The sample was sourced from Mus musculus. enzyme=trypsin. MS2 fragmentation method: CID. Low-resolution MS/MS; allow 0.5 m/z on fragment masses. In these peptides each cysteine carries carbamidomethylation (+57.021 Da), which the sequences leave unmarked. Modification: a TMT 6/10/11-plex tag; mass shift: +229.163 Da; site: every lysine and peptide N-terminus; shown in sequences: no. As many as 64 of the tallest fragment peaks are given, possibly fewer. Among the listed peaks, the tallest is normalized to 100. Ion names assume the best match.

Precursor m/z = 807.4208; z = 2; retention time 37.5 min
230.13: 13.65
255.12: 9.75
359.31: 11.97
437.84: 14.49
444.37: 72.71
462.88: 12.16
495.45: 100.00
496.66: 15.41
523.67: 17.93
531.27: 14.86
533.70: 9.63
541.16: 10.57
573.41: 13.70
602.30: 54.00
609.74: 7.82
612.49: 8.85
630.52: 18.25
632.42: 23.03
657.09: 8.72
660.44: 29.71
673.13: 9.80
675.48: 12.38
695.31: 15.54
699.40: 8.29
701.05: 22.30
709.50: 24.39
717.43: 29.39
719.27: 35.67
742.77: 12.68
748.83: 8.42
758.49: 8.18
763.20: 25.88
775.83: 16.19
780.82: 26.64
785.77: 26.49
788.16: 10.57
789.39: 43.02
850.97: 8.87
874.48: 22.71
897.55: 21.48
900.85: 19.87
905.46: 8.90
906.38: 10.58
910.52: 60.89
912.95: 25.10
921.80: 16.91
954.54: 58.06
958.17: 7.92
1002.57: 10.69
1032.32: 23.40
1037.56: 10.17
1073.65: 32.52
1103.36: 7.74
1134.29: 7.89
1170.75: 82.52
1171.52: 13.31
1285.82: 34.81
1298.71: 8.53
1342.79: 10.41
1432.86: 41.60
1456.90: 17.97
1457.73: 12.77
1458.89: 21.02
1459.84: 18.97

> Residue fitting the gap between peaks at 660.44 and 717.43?
Delta = 56.99; match: glycine (G) (residue mass 57.02).

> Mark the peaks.
y6 at 612.49; y9 +PST at 897.55; y10 +G at 954.54; y12 +SE at 1170.75; y13 +D at 1285.82; b3 +VDS at 531.27; b4 +E at 660.44; b5 +G at 717.43; b8 +PST at 1002.57; b9 +A at 1073.65; b12 +PTA at 1342.79; b5-H2O at 699.40; a4 at 632.42; y4 or b2 at 444.37

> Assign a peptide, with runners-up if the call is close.
VDSEGPSTAPTAPR (confident)